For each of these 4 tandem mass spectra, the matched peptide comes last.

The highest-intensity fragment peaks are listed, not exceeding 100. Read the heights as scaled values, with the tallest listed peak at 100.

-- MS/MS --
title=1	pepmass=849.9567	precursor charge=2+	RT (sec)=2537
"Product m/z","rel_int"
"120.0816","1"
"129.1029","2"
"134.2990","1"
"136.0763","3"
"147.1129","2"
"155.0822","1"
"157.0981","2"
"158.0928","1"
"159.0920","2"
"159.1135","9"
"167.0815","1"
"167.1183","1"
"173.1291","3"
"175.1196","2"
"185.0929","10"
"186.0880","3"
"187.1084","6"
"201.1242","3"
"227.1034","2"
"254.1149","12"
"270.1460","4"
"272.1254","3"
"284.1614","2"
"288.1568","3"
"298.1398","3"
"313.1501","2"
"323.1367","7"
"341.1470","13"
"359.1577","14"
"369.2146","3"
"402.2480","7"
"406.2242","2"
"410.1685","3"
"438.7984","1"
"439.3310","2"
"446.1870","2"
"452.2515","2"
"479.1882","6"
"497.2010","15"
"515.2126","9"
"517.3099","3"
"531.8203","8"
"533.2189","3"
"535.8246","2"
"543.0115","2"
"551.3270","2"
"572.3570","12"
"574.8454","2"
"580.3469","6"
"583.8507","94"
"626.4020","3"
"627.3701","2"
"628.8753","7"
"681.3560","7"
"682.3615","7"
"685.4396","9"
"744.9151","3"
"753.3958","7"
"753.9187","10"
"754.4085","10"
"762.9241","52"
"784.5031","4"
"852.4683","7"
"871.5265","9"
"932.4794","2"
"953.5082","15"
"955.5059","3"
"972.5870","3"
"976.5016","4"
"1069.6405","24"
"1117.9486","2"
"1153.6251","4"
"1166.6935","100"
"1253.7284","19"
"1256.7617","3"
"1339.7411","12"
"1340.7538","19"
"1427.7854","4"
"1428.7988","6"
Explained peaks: 175.1196: y1 | 402.2480: y4 | 572.3570: y6 | 685.4396: y7 | 784.5031: y8 | 972.5870: y10 | 1069.6405: y11 | 1166.6935: y12 | 583.8507: y12²⁺ | 1253.7284: y13 | 627.3701: y13²⁺ | 1340.7538: y14 | 1427.7854: y15 | 762.9241: y16²⁺ | 272.1254: b3 | 359.1577: b4 | 446.1870: b5 | 533.2189: b6 | 158.0928: y1-NH3 | 574.8454: y12-H2O²⁺ | 753.9187: y16-H2O²⁺ | 754.4085: y16-NH3²⁺ | 254.1149: b3-H2O | 341.1470: b4-H2O | 515.2126: b6-H2O | 157.0981: int. SP-CO | 159.1135: int. SV-CO | 167.0815: int. SP-H2O | 185.0929: int. SP | 187.1084: int. SV | 270.1460: int. TSV-H2O | 288.1568: int. TSV | 1428.7988: y15 13C
Peptide: SSPSSSPPTSVLGLGGLR [99%]
Elemental formula: C72H123N21O26; Theoretical neutral mass: 1697.8948 Da; Error: +2.4 ppm; Matched intensity: 71%; Protein: Dual specificity protein phosphatase 7 (DUSP7, Q16829); Order not shown by the fragments: T9-S10, G13-L14, G15-L17

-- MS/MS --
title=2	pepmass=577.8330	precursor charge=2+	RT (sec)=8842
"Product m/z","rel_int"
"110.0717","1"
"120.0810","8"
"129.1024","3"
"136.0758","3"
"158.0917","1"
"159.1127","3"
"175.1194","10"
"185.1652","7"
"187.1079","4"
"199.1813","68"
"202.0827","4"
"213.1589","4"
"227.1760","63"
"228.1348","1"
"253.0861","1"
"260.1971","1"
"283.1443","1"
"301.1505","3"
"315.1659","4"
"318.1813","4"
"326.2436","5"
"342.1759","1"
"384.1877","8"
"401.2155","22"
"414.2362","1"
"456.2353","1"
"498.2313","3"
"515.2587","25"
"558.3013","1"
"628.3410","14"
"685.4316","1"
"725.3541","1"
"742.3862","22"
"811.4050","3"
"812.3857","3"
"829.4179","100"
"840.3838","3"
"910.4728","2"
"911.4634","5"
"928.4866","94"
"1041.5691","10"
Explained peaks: 175.1194: y1 | 401.2155: y3 | 515.2587: y4 | 628.3410: y5 | 742.3862: y6 | 829.4179: y7 | 928.4866: y8 | 1041.5691: y9 | 227.1760: b2 | 326.2436: b3 | 158.0917: y1-NH3 | 384.1877: y3-NH3 | 498.2313: y4-NH3 | 725.3541: y6-NH3 | 811.4050: y7-H2O | 812.3857: y7-NH3 | 910.4728: y8-H2O | 911.4634: y8-NH3 | 456.2353: y8-NH3²⁺ | 199.1813: a2 | 159.1127: int. VS-CO | 185.1652: int. LV-CO | 187.1079: int. VS | 202.0827: int. SN | 213.1589: int. LV | 228.1348: int. NL | 301.1505: int. VSN | 315.1659: int. SNL | 342.1759: int. NLN | 414.2362: int. LVSN
Peptide: LLVSNLNPER [99%]
Elemental formula: C50H87N15O16; Theoretical neutral mass: 1153.6455 Da; Error: +5.1 ppm; Matched intensity: 94%; Protein: Polypyrimidine tract-binding protein 1 (PTBP1, P26599); Order not shown by the fragments: P8-E9

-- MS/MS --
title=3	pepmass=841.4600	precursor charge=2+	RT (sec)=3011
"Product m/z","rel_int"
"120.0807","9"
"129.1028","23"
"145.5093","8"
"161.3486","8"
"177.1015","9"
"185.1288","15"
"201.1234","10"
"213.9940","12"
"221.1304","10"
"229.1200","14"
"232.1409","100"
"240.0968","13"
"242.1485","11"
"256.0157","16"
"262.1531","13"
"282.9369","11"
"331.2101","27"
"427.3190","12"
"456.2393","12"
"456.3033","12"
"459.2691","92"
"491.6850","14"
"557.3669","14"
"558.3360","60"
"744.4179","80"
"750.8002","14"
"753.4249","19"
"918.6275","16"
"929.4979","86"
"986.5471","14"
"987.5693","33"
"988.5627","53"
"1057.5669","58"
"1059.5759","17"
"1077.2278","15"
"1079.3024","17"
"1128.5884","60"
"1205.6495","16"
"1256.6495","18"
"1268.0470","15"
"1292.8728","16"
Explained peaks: 232.1409: y2 | 331.2101: y3 | 459.2691: y4 | 558.3360: y5 | 744.4179: y6 | 929.4979: y8 | 1057.5669: y9 | 1128.5884: y10 | 1256.6495: y11 | 185.1288: b2 | 753.4249: b7 | 1205.6495: b11-H2O | 242.1485: int. LQ
Peptide: ALLQQAQGQWVQVGR [99%]
Elemental formula: C74H120N24O21; Theoretical neutral mass: 1680.9060 Da; Error: -0.3 ppm; Matched intensity: 60%; Protein: Copine-7 (CPNE7, Q9UBL6); Order not shown by the fragments: A1-L2, L3-Q4, G8-Q9, G14-R15

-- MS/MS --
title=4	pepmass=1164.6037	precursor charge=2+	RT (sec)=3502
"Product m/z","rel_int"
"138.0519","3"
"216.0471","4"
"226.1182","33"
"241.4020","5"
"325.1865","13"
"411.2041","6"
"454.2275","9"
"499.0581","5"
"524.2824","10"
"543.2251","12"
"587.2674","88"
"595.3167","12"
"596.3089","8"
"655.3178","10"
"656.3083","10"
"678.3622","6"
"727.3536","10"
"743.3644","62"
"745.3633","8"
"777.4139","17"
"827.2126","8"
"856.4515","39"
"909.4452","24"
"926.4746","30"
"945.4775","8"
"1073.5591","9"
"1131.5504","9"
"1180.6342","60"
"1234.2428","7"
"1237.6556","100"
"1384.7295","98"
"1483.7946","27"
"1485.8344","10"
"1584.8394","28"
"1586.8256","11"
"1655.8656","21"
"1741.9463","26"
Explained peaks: 587.2674: y5 | 743.3644: y6 | 856.4515: y7 | 1180.6342: y10 | 1237.6556: y11 | 1384.7295: y12 | 1483.7946: y13 | 1584.8394: y14 | 1655.8656: y15 | 1741.9463: b16 | 543.2251: b5-NH3 | 655.3178: b6-H2O | 656.3083: b6-NH3 | 926.4746: b9-H2O | 1131.5504: b11-NH3 | 226.1182: int. PQ | 325.1865: int. PNI | 454.2275: int. PQVE
Peptide: MSVQNLATVFGPNILRPQVED [90%]
Elemental formula: C102H166N28O32S; Theoretical neutral mass: 2327.1944 Da; Error: -0.7 ppm; Matched intensity: 80%; Protein: Rho GTPase-activating protein 22 (ARHGAP22, Q7Z5H3); Order not shown by the fragments: M1-L6, P12-I14, P17-D21

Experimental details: Taxon: Homo sapiens. Peptides were fragmented with HCD.